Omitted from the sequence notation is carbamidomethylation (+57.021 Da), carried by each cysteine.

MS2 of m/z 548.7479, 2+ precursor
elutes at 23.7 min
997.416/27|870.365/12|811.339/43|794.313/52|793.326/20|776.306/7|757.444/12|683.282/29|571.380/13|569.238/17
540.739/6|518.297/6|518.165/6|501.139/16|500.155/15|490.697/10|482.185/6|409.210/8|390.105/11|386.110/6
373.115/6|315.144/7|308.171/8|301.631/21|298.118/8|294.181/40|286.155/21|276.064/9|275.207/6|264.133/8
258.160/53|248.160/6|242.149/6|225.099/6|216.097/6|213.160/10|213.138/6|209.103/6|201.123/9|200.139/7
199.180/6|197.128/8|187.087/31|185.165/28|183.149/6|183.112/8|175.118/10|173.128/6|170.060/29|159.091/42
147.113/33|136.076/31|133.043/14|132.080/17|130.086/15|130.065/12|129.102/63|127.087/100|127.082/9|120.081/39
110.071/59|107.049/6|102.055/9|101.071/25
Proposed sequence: VWQNCDFK (99%)
Matched intensity: 48% | Bond coverage: 7 of 7 | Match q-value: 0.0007 | Source protein: T-kininogen 1 isoform X1 (kng1.S, A0A8J1KTU5) | Species: Xenopus laevis | Order taken from the database: none
Peak identities: 147.113 y1; 294.181 y2; 409.210 y3; 569.238 y4; 683.282 y5; 811.339 y6; 997.416 y7; 286.155 b2; 129.102 y1-H2O; 130.086 y1-NH3; 793.326 y6-H2O; 794.313 y6-NH3; 490.697 y7-NH3++; 258.160 a2; 390.105 NCD internal; 518.165 QNCD internal; 101.071 immonium Q; 120.081 immonium F; 133.043 immonium C(cam); 159.091 immonium W

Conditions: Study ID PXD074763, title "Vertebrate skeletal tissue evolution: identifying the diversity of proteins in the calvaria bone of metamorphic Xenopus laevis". The sample material stems from Xenopus laevis. Stage NF60 calvaria cleaned with collagenase/trypsin and dried, chondroitinase-treated, then extracted sequentially with 4 M guanidine (E1) and 0.5 M EDTA (E2). SP3 cleanup and trypsin digestion, reversed-phase nanoLC on UltiMate 3000 with Q Exactive HF-X, HCD. Experimental condition: material: calvaria bone (frontoparietal); time: stage NF60 (metamorphic tadpole). The proteins were cleaved with trypsin. The fragmentation method was HCD, and the measurements were made on Q Exactive HF-X.